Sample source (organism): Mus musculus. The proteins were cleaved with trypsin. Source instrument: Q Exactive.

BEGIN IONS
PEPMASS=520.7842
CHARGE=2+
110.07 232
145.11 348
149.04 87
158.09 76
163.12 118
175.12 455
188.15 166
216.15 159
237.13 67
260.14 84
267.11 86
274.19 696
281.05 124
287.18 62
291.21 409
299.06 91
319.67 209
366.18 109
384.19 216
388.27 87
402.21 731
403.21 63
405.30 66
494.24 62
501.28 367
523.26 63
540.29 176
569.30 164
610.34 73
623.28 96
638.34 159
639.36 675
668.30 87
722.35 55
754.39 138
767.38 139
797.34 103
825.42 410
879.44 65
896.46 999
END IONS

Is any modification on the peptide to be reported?
Yep: an iTRAQ 4-plex tag on the N-terminus.

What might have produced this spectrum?
1. [iTRAQ4plex]-AADVHEVR (firm, 99%)

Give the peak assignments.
[(110.07, "immonium H"), (145.11, "cleaved tag"), (158.09, "y1-NH3+"), (175.12, "y1+"), (188.15, "a1+"), (216.15, "b1+"), (237.13, "internal-VH"), (267.11, "internal-HE"), (274.19, "y2+"), (287.18, "b2+"), (319.67, "b5++"), (366.18, "internal-VHE"), (384.19, "b6++"), (402.21, "b3+"), (501.28, "b4+"), (523.26, "y4-NH3+"), (540.29, "y4+"), (610.34, "a5+"), (638.34, "b5+"), (639.36, "y5+"), (754.39, "y6+"), (767.38, "b6+"), (825.42, "y7+")]